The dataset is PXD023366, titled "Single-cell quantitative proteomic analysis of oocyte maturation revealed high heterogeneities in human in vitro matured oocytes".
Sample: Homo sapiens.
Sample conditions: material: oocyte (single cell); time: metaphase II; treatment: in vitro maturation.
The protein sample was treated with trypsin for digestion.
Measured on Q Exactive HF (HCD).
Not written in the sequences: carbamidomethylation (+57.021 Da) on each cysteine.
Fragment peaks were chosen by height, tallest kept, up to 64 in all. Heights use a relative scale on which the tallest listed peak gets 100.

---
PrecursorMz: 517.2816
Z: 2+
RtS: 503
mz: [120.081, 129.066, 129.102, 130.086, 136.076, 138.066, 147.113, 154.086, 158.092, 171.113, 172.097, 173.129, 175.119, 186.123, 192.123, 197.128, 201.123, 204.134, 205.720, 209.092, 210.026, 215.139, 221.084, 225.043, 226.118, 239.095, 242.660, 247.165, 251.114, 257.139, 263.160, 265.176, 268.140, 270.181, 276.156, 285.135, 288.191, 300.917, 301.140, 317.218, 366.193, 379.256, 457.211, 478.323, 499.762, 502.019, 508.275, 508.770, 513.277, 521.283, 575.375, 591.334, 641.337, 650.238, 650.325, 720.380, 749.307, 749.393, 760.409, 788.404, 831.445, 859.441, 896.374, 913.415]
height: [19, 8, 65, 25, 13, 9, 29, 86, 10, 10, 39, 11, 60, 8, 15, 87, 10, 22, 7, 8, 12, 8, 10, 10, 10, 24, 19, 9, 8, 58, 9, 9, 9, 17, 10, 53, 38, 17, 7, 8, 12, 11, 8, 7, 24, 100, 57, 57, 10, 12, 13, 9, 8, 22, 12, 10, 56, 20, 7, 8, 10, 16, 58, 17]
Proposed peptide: QRVEQFAR (prob. 99%)
Modifications: none
Elemental formula: C44H72N16O13
Theoretical neutral mass: 1032.5465 Da
Intensity explained: 27%
Cleavages seen: 6 of 7
Order not shown by the fragments: Q1-R2
Fragment assignments:
175.119	y1
521.283	y4
650.325	y5
749.393	y6
513.277	b4
257.139	b4++
641.337	b5
788.404	b6
859.441	b7
158.092	y1-NH3
366.193	y6-H2O++
268.140	b2-NH3
760.409	a6
831.445	a7
508.275	precursor-H2O++
508.770	precursor-NH3++
120.081	Imm-F